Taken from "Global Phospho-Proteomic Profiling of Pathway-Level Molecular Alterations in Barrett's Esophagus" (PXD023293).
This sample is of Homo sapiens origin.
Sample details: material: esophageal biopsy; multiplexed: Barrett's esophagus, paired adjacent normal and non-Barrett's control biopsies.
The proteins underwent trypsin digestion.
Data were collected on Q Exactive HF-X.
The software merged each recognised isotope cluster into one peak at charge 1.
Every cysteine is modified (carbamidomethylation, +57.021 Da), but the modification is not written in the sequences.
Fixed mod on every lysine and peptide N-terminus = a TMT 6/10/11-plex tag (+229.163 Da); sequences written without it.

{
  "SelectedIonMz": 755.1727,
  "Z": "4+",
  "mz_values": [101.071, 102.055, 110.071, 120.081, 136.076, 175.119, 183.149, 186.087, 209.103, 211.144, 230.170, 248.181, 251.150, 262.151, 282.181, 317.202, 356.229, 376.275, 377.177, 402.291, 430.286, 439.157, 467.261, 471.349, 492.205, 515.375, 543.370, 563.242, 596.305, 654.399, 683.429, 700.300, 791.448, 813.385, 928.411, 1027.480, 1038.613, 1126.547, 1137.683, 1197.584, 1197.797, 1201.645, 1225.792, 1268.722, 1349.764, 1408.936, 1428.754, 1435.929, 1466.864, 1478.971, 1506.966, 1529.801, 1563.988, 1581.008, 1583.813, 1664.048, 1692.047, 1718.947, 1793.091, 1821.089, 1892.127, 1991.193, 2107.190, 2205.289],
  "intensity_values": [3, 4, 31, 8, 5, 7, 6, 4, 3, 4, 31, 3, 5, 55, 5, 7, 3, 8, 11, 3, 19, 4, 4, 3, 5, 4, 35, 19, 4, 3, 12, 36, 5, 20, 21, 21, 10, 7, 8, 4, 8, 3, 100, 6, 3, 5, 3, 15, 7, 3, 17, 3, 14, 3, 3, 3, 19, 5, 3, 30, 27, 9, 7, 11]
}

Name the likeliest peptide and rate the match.
SLIPDIKPLAGQEAVVDLHADDSR (near certain)

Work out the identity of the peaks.
ion	m/z
imm Q	101.071
imm E	102.055
imm H	110.071
y1	175.119
IP-CO internal	183.149
GQ internal	186.087
HA internal	209.103
IP internal	211.144
tag ion	230.170
LH internal	251.150
y2	262.151
PLA internal	282.181
b1	317.202
y3	377.177
a2	402.291
b2	430.286
HADD internal	439.157
PLAGQ internal	467.261
IK internal	471.349
y4	492.205
a3	515.375
b3	543.370
y5	563.242
PLAGQE internal	596.305
PDIK internal	683.429
y6	700.300
y7	813.385
y8	928.411
y9	1027.480
y10	1126.547
y11	1197.584
a7	1197.797
b7	1225.792
b9	1435.929
a10	1478.971
b10	1506.966
b11	1563.988
a12	1664.048
b12	1692.047
a13	1793.091
b13	1821.089
b14	1892.127
b15	1991.193
b17	2205.289

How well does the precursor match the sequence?
A theoretical m/z of 755.1723 puts the error at +0.6 ppm.